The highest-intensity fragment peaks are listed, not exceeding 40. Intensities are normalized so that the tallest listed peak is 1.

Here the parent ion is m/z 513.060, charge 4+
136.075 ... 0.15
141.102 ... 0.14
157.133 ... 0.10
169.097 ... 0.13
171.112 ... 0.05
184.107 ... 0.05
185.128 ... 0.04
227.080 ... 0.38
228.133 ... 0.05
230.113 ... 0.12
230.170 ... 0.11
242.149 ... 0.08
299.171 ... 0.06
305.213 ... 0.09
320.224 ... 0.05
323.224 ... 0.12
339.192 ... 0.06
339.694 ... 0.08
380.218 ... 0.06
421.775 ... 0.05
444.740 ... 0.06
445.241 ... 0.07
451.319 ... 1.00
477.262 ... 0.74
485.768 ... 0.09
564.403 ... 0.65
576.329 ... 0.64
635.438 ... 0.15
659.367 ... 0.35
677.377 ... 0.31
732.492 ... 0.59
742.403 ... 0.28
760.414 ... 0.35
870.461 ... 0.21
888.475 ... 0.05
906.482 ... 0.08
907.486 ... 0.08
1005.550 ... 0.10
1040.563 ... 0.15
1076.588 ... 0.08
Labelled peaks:
* 451.319 = y1
* 477.262 = b2
* 564.403 = y2
* 576.329 = b3
* 732.492 = y4
* 659.367 = b4-H2O
* 760.414 = b5-H2O
* 677.377 = b4
* 635.438 = y3
* 141.102 = int(PA-CO)
* 169.097 = int(PA)
* 230.113 = int(TQ)
* 1005.550 = b7
* 157.133 = int(AL-CO)
* 305.213 = cleaved tag
* 907.486 = b6 M+1
* 242.149 = int(LQ)
* 1076.588 = b8
* 906.482 = b6
* 299.171 = int(QVA)
* 171.112 = int(VA)
* 888.475 = b6-H2O
* 228.133 = int(QV)
* 185.128 = int(AL)
First choice: (+304.21)-GDVTTQVALQPALK(+304.21)
Match probability: 0.99
Formula: C79[13C]14H159N19[15N]4O27; Monoisotopic mass: 2048.2127 Da; Explained intensity: 75%; Order taken from the database: G1-D2, T5-Q6, L9-Q10

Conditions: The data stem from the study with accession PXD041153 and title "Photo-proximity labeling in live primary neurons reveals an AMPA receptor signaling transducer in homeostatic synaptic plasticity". The sample material stems from Rattus norvegicus. Conditions of this sample: material: primary neurons. Proteolysis was carried out with trypsin. MS instrument: Orbitrap Exploris 480. These are deconvoluted peaks, so an ion of higher charge, the precursor included, can appear at its 1+ m/z.